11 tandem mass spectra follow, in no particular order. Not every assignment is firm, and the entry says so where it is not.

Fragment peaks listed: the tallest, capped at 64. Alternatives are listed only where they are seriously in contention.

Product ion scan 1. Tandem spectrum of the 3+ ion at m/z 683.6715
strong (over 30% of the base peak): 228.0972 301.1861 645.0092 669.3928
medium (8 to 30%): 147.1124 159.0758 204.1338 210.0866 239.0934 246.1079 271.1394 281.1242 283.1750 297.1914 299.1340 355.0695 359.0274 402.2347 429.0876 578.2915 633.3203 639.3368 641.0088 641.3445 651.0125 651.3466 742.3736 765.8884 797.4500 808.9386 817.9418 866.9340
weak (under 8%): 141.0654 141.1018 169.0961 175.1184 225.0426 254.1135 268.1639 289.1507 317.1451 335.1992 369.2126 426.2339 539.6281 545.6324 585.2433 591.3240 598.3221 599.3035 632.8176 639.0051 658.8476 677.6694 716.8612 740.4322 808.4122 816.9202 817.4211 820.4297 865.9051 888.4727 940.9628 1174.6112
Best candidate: GTSAPAKES(+79.97)SQKGAPAVTPGK
How sure: 50%
Other contenders: GTSAPAKESS(+79.97)QKGAPAVTPGK, 50%
These differ only in where the modification sits.
Species: Mus musculus
Annotation under the best match:
141.0654 b2-H2O
141.1018 int AP-CO
147.1124 y1
159.0758 b2
169.0961 int AP
204.1338 y2
228.0972 b3-H2O
246.1079 b3
268.1639 int PAV
283.1750 y3-H2O
289.1507 a4
297.1914 int PAK
299.1340 b4-H2O
301.1861 y3
317.1451 b4
335.1992 y7^2+
369.2126 int PAVT
402.2347 y4
426.2339 int PAKE
651.0125 p-H3PO4^3+
651.3466 p-H3PO4^3+ iso1
669.3928 y7
677.6694 p-H2O^3+
740.4322 y8
742.3736 b8
797.4500 y9
817.9418 y17-H3PO4^2+
865.9051 b18-H2O^2+
866.9340 y17^2+

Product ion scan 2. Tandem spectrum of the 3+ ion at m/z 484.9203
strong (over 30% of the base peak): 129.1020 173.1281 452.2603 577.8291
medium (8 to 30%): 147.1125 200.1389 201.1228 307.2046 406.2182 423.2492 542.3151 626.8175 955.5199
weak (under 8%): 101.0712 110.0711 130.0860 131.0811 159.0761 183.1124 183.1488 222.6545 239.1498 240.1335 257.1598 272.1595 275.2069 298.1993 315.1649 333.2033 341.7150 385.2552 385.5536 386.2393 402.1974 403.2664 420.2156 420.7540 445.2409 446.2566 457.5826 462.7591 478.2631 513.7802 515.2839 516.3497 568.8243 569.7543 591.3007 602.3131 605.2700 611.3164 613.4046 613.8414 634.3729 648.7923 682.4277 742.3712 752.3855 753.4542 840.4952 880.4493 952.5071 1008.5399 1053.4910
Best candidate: SLAKDSAS(+79.97)PIQKK
How sure: 99%
Other contenders: none close
Theoretical neutral mass: 1451.7385 Da
Mass error: +0.4 ppm
Share of listed intensity explained: 85%
Cleavages seen: 10 of 12
Species: Mus musculus
Annotation:
101.0712 Imm-Q
129.1020 y1-H2O
130.0860 y1-NH3
131.0811 int SA-CO
147.1125 y1
159.0761 int SA
173.1281 a2
183.1124 b2-H2O
200.1389 int AK
201.1228 b2
257.1598 int QK
272.1595 b3
275.2069 y2
307.2046 y5^2+
315.1649 int AKD
341.7150 y6-H3PO4^2+
385.2552 y3-H2O
386.2393 y3-NH3
402.1974 int AKDS
403.2664 y3
420.2156 b9-H3PO4^2+
420.7540 y8-H3PO4^2+
452.2603 p-H3PO4^3+
478.2631 y9-H3PO4^2+
515.2839 b5
516.3497 y4
542.3151 y10-H3PO4^2+
577.8291 y11-H3PO4^2+
591.3007 y10^2+
602.3131 b6
613.4046 y5
626.8175 y11^2+
634.3729 y12-H3PO4^2+
682.4277 y6-H3PO4
742.3712 b8-H3PO4
753.4542 y7-H3PO4
840.4952 y8-H3PO4
952.5071 b10-H3PO4
955.5199 y9-H3PO4
1053.4910 y9

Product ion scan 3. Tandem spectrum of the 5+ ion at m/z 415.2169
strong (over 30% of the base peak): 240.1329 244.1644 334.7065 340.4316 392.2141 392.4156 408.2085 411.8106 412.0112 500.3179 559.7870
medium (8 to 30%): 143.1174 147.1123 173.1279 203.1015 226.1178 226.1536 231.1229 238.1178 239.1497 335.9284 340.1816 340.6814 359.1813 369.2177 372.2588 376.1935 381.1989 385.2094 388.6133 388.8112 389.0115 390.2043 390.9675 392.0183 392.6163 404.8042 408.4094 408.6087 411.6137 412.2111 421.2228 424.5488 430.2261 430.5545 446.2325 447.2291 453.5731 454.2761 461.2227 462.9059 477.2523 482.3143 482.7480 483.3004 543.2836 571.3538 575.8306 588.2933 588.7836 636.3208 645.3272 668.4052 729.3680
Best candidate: QKHTETVDKGLS(+79.97)PAQKPK
How sure: 98%
Other contenders: none close
Theoretical neutral mass: 2071.0463 Da
Mass error: +0.9 ppm
Share of listed intensity explained: 41%
Cleavages seen: 6 of 17
Species: Mus musculus
Annotation:
147.1123 y1
226.1536 y2-H2O
239.1497 b2-H2O
240.1329 b2-NH3
244.1644 y2
334.7065 y6^2+
369.2177 y7-H3PO4^2+
372.2588 y3
411.6137 p-H2O^5+
411.8106 p-NH3^5+
412.0112 p-NH3^5+ iso1
412.2111 p-NH3^5+ iso2
461.2227 b8-H2O^2+
477.2523 b4-H2O
500.3179 y4
571.3538 y5
575.8306 y11-H3PO4^2+
668.4052 y6

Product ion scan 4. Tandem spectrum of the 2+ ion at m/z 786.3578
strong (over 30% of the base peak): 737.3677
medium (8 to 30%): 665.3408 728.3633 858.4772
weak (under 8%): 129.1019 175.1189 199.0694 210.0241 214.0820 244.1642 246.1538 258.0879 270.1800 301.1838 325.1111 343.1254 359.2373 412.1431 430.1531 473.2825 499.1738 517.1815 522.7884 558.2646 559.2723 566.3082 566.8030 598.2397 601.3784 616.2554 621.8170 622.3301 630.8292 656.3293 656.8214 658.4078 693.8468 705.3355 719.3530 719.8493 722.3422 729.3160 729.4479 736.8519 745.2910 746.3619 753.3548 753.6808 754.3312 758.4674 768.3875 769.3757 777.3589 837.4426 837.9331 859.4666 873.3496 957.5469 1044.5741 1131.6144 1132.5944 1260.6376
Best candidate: SGS(+79.97)ESSVEQKNLAR
How sure: 98%
Other contenders: none close
Theoretical neutral mass: 1570.6988 Da
Mass error: +1.4 ppm
Share of listed intensity explained: 76%
Cleavages seen: 11 of 13
Species: Mus musculus
Annotation:
175.1189 y1
214.0820 b3-H3PO4
246.1538 y2
343.1254 b4-H3PO4
359.2373 y3
430.1531 b5-H3PO4
473.2825 y4
517.1815 b6-H3PO4
522.7884 y9^2+
566.3082 y10^2+
566.8030 y10^2+ iso1
598.2397 b11-H2O^2+
601.3784 y5
616.2554 b7-H3PO4
621.8170 y11-H2O^2+
630.8292 y11^2+
665.3408 y12-H3PO4^2+
693.8468 y13-H3PO4^2+
705.3355 y12-H2O^2+
729.4479 y6
737.3677 p-H3PO4^2+
745.2910 b8-H3PO4
777.3589 p-H2O^2+
858.4772 y7
859.4666 y7 iso1
873.3496 b9-H3PO4
957.5469 y8
1044.5741 y9
1131.6144 y10
1260.6376 y11

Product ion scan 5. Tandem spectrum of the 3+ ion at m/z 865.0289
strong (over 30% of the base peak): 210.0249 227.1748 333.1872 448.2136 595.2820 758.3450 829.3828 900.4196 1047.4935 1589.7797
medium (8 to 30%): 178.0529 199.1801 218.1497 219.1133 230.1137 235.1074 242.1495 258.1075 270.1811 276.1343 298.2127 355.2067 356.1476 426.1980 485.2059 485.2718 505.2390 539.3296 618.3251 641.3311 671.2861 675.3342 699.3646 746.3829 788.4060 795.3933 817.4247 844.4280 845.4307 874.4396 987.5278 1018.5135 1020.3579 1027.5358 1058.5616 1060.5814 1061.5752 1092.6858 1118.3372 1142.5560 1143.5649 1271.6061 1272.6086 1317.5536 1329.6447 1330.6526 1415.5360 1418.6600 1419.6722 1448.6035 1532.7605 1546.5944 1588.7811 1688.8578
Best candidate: ILAPDMFTES(+79.97)DDMFAAYFDSAR
How sure: 90%
Other contenders: ILAPDMFT(+79.97)ESDDMFAAYFDSAR, 10%
These differ only in where the modification sits.
Theoretical neutral mass: 2592.0590 Da
Mass error: +2.3 ppm
Share of listed intensity explained: 47%
Cleavages seen: 12 of 21
Species: Mus musculus
Annotation under the best match:
199.1801 a2
219.1133 int FA
227.1748 b2
235.1074 int AY
298.2127 b3
333.1872 y3
448.2136 y4
595.2820 y5
641.3311 b6
758.3450 y6
788.4060 b7
829.3828 y7
900.4196 y8
1047.4935 y9
1317.5536 b12-H3PO4
1415.5360 b12
1448.6035 b13-H3PO4
1546.5944 b13

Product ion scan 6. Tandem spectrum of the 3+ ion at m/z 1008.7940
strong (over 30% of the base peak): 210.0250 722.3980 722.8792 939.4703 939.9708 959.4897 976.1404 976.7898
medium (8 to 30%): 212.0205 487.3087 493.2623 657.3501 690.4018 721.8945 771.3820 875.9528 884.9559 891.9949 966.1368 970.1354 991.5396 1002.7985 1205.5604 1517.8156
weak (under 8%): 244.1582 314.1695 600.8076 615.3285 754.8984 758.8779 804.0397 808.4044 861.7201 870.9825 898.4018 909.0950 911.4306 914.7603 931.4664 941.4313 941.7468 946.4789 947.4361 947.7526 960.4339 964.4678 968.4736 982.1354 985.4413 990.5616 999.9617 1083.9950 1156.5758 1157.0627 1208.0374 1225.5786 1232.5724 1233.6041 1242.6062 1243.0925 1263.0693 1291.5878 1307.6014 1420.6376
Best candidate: none found

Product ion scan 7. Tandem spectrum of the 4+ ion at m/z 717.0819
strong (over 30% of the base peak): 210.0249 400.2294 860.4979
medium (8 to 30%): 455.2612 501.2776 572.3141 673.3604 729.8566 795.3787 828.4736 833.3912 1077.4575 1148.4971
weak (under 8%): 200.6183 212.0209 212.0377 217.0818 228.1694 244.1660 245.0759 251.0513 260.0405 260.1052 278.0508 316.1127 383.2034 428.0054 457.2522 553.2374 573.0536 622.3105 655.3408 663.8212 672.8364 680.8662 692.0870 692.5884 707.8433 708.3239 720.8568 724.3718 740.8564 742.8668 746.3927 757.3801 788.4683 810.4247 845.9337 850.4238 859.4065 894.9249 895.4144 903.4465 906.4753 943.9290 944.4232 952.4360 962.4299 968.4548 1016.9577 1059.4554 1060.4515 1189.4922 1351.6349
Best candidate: VKSGT(+79.97)PPRPGSVTNMQADEC(+57.02)TATPQR
How sure: 55%
Other contenders: VKS(+79.97)GTPPRPGSVTNMQADEC(+57.02)TATPQR, 35%; VKSGTPPRPGS(+79.97)VTNMQADEC(+57.02)TATPQR, 5%
These differ only in where the modification sits.
Species: Mus musculus
Annotation under the best match:
200.6183 y3^2+
217.0818 int DE-CO
228.1694 b2
245.0759 int DE
260.1052 int MQ
316.1127 int ADE
383.2034 y3-NH3
400.2294 y3
455.2612 b5-H3PO4
501.2776 y4
553.2374 b5
572.3141 y5
622.3105 b12^2+
672.8364 b13^2+
673.3604 y6
680.8662 b14-H3PO4^2+
692.5884 p-H3PO4^4+
720.8568 b14-H2O^2+
729.8566 b14^2+
746.3927 b15-H3PO4^2+
795.3787 b15^2+
810.4247 b16-H3PO4^2+
833.3912 y7
845.9337 b17-H3PO4^2+
859.4065 b16^2+
894.9249 b17^2+
895.4144 b17^2+ iso1
903.4465 b8
943.9290 b18-NH3^2+
944.4232 y8-H2O
952.4360 b18^2+
962.4299 y8
1016.9577 b19^2+
1059.4554 y9-H2O
1060.4515 y9-H2O iso1
1077.4575 y9
1148.4971 y10

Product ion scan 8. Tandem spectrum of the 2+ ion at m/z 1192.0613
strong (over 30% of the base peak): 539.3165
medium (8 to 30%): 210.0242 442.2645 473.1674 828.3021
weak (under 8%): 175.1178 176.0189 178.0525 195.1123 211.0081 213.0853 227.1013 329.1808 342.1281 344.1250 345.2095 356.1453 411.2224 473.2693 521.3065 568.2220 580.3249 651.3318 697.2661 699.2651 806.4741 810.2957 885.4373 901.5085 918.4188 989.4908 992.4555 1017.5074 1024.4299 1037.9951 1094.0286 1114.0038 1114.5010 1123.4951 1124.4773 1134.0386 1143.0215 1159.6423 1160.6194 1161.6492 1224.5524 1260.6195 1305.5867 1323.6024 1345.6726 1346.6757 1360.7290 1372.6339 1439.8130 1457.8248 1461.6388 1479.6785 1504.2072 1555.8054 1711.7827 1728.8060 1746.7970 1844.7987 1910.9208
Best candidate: MPDEPEEPVVTVSS(+79.97)PAVPPPTK
How sure: 85%
Other contenders: MPDEPEEPVVTVS(+79.97)SPAVPPPTK, 10%
These differ only in where the modification sits.
Theoretical neutral mass: 2382.1066 Da
Mass error: +0.6 ppm
Share of listed intensity explained: 66%
Cleavages seen: 12 of 21
Species: Mus musculus
Annotation under the best match:
195.1123 int PP
213.0853 int PD
227.1013 int EP
342.1281 int PDE
344.1250 b3
345.2095 y3
356.1453 int EPE
442.2645 y4
473.1674 b4
521.3065 y5-H2O
539.3165 y5
568.2220 int PDEPE
651.3318 int PEEPVV
697.2661 int PDEPEE
699.2651 b6
806.4741 y8
810.2957 b7-H2O
828.3021 b7
1024.4299 b9
1123.4951 b10
1224.5524 b11
1260.6195 y12
1305.5867 b12-H2O
1323.6024 b12
1457.8248 y15-H3PO4
1479.6785 b14-H3PO4
1555.8054 y15
1746.7970 b17-H3PO4
1844.7987 b17
1910.9208 y18

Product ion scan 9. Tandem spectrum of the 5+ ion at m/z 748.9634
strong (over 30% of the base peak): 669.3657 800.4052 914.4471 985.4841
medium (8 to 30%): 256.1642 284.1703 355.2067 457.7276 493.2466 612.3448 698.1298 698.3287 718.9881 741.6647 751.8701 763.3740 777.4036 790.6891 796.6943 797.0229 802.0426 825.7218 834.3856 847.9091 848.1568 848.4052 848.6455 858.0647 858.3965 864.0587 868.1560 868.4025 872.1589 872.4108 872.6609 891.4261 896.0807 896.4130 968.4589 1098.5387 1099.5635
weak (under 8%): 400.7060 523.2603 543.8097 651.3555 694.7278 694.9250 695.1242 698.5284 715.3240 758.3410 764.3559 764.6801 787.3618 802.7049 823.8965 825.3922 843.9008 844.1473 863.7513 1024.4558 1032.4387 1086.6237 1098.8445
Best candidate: unidentified

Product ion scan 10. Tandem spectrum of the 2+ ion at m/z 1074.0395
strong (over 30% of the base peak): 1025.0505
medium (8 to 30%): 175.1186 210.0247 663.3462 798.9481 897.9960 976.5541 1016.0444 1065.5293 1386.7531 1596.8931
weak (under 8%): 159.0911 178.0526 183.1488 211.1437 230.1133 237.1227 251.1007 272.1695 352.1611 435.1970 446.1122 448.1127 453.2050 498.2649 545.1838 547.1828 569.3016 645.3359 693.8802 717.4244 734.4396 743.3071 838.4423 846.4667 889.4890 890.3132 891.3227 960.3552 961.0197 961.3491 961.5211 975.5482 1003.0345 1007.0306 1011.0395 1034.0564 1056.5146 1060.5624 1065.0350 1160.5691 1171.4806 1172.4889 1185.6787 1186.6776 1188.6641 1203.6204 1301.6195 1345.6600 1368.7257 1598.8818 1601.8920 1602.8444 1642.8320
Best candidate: GAGS(+79.97)PTPLPTKVDEATSGLIR
How sure: 95%
Other contenders: none close
Theoretical neutral mass: 2146.0671 Da
Mass error: -1.2 ppm
Share of listed intensity explained: 63%
Cleavages seen: 8 of 20
Species: Mus musculus
Annotation:
175.1186 y1
183.1488 int PL-CO
211.1437 int PL
352.1611 b5-H3PO4
453.2050 b6-H3PO4
663.3462 b8-H3PO4
693.8802 y13^2+
717.4244 y7
743.3071 b8-H2O
798.9481 y15^2+
846.4667 y8
889.4890 y17-NH3^2+
897.9960 y17^2+
961.0197 y19-H3PO4^2+
961.5211 y19-H3PO4^2+ iso1
1025.0505 p-H3PO4^2+
1060.5624 y10
1065.0350 p-H2O^2+
1065.5293 p-NH3^2+
1188.6641 y11
1203.6204 b13-H3PO4
1301.6195 b13
1368.7257 y13-H2O
1386.7531 y13
1596.8931 y15

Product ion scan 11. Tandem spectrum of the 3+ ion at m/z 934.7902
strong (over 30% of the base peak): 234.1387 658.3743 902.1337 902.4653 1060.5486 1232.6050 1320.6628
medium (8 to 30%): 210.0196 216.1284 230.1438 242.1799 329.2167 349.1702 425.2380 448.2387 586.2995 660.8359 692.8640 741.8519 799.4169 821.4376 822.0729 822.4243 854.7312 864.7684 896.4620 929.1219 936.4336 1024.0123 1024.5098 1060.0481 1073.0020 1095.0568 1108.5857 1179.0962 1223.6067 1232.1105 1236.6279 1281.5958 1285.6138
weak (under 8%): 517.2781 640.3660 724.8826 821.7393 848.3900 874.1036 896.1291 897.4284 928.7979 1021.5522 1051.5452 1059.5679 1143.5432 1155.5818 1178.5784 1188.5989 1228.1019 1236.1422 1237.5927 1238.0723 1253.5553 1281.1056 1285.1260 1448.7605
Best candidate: LKSGMS(+79.97)PEQSKTKPDSSIYPLVDSK
How sure: 98%
Other contenders: none close
Theoretical neutral mass: 2801.3558 Da
Mass error: -2.5 ppm
Share of listed intensity explained: 65%
Cleavages seen: 13 of 24
Species: Mus musculus
Annotation:
329.2167 b3
349.1702 y3
425.2380 int PLVD
448.2387 y4
517.2781 b5
586.2995 b6-H3PO4
640.3660 y6-H2O
658.3743 y6
660.8359 y12^2+
692.8640 b13-H3PO4^2+
724.8826 y13^2+
741.8519 b13^2+
821.4376 y7
902.1337 p-H3PO4^3+
902.4653 p-H3PO4^3+ iso1
929.1219 p-NH3^3+
1021.5522 y9
1024.0123 b19-H3PO4^2+
1024.5098 b19-H3PO4^2+ iso1
1060.0481 y19^2+
1060.5486 y19^2+ iso1
1073.0020 b19^2+
1108.5857 y10
1143.5432 y20^2+
1155.5818 b11-H3PO4
1223.6067 y11
1232.1105 y23-H3PO4^2+
1232.6050 y23-H3PO4^2+ iso1
1253.5553 b11
1320.6628 y12
1448.7605 y13

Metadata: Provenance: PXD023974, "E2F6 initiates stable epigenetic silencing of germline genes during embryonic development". The sample analysed here came from Mus musculus. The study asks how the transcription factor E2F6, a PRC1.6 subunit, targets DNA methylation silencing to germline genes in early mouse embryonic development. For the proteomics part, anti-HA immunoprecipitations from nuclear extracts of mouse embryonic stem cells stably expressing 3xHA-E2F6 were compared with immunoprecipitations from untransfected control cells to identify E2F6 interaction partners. Anti-HA microbead immunoprecipitation from 1 mg nuclear extract, SDS elution, methanol/ammonium acetate precipitation, trypsin digestion; nanoLC-MS/MS on EASY-nLC 1000 with Q Exactive Plus, 160 min gradient; Mascot/Proline identification, spectral count quantification. Instrument | Q Exactive Plus.